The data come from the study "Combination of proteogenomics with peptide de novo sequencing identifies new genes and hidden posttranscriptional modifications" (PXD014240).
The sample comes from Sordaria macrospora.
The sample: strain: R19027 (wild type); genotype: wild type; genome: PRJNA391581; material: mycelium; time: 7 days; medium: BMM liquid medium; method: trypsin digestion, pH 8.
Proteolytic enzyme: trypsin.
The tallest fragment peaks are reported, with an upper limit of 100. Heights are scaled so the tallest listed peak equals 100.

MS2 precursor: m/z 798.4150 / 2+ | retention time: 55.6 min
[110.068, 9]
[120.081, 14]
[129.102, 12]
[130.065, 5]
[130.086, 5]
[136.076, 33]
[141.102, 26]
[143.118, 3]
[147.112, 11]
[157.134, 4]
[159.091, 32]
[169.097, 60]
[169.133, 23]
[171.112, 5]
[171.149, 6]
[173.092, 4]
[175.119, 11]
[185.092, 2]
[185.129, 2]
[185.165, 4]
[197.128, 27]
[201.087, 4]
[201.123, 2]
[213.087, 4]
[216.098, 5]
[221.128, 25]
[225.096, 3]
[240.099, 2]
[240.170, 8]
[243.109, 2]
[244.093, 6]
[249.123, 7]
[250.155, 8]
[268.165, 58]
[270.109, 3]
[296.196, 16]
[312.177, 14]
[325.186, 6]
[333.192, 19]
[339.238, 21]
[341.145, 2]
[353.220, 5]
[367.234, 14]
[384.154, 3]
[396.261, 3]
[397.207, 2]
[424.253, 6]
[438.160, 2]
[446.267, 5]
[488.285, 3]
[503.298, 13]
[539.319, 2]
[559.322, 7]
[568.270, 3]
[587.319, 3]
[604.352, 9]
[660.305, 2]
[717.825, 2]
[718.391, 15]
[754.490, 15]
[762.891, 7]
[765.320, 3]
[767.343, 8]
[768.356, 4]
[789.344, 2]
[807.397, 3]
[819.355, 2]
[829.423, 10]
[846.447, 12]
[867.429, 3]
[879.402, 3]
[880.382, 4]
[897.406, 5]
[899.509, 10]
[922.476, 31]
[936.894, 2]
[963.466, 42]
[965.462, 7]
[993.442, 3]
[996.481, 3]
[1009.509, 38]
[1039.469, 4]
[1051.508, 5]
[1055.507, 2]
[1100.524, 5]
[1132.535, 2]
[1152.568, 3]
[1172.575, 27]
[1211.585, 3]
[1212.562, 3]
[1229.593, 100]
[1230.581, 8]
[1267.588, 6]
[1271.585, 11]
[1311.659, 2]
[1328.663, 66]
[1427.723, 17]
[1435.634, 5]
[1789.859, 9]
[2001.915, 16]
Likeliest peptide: APVVGYYQNTGIWK [very high]
Formula: C76H110N18O20; Calculated monoisotopic mass: 1594.8144 Da; Mass error: +0.7 ppm; Explained intensity: 65%; Protein match: Adenylate kinase (ADK1, A0A8S9A1C4); Location: 221-234; Taxon: Sordaria macrospora
Annotated peaks: 129.10 (y1-H2O), 130.09 (y1-NH3), 136.08 (imm(Y)), 141.10 (a2), 143.12 (GI-CO internal), 147.11 (y1), 159.09 (imm(W)), 169.10 (b2), 169.13 (PV-CO internal), 171.11 (GI internal), 197.13 (PV internal), 216.10 (NT internal), 240.17 (a3), 243.11 (QN internal), 250.16 (b3-H2O), 268.17 (b3), 296.20 (PVV internal), 333.19 (y2), 339.24 (a4), 353.22 (PVVG internal), 367.23 (b4), 384.15 (GYY internal), 396.26 (a5), 424.25 (b5), 503.30 (y4), 559.32 (a6), 587.32 (b6), 718.39 (y6), 762.89 (y13(2+)), 829.42 (y7-NH3), 846.45 (y7), 1009.51 (y8), 1132.54 (b11-H2O), 1172.58 (y9), 1211.59 (y10-H2O), 1212.56 (y10-NH3), 1229.59 (y10), 1328.66 (y11), 1427.72 (y12)